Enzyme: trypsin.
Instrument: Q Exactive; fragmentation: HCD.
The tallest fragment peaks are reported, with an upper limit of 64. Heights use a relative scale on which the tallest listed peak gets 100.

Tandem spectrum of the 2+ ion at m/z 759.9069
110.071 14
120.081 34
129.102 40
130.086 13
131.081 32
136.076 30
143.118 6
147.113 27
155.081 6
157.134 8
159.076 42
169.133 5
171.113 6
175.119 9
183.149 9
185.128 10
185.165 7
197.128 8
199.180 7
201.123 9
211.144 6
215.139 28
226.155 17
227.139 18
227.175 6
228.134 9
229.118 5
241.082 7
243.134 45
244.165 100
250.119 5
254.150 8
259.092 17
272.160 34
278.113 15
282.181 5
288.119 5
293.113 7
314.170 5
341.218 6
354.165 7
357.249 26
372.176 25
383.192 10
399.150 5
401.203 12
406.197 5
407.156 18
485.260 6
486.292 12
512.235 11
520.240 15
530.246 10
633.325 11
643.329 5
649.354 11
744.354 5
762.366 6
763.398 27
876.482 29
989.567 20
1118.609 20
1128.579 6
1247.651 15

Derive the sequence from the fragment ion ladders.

Neutral precursor mass: 1517.799 Da, from m/z 759.9069 at charge 2+.

Series: y; read from: C-terminus; start: water plus a proton (19.018):
y1 147.113: +128.095 = K
y2 244.165: +97.052 = P
y3 357.249: +113.084 = L/I
y4 486.292: +129.043 = E
y5 649.354: +163.062 = Y
y6 763.398: +114.044 = N
y7 876.482: +113.084 = L/I
y8 989.567: +113.085 = L/I
y9 1118.609: +129.042 = E
y10 1247.651: +129.042 = E
Spacing between the final y ion and MH+: 271.16 = a gap of unknown composition

b ions read from the N-terminal end; the starting point is a proton (1.007):
b2 159.076: +158.069 = possibly A + S, or G + T
b3 272.160: +113.084 = L/I
b4 401.203: +129.043 = E
b5 530.246: +129.043 = E
b6 643.329: +113.083 = L/I

These steps get as far as (158.069 Da)LEELLNYELPK, leaving the gaps open. L is written for L/I.

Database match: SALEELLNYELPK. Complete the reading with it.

158.069 = SA (calculated 158.069)
The peptide's calculated mass is 1517.798 Da.

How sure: 99%
Peak identities: 244.165 y2, 243.134 LE internal, 159.076 b2, 129.102 y1-H2O, 272.160 b3, 131.081 a2, 136.076 imm Y, 876.482 y7, 215.139 LE-CO internal, 147.113 y1, 763.398 y6, 357.249 y3, 372.176 LEE internal, 989.567 y8, 1118.609 y9, 227.139 y2-NH3, 407.156 NYE internal, 259.092 EE internal, 226.155 y2-H2O, 520.240 LNYE internal, 278.113 NY internal, 1247.651 y10, 130.086 y1-NH3, 486.292 y4, 401.203 b4, 649.354 y5, 512.235 b5-H2O, 530.246 b5, 185.128 AL internal, 383.192 b4-H2O, 228.134 LN internal, 183.149 LP-CO internal, 157.134 AL-CO internal, 254.150 b3-H2O, 354.165 LEE-H2O internal, 293.113 YE internal, 241.082 EE-H2O internal, 199.180 LL-CO internal, 211.144 LP internal, 485.260 LEEL internal, 227.175 LL internal, 341.218 LLN internal, 643.329 b6, 406.197 YEL internal, 250.119 NY-CO internal, 314.170 ALE internal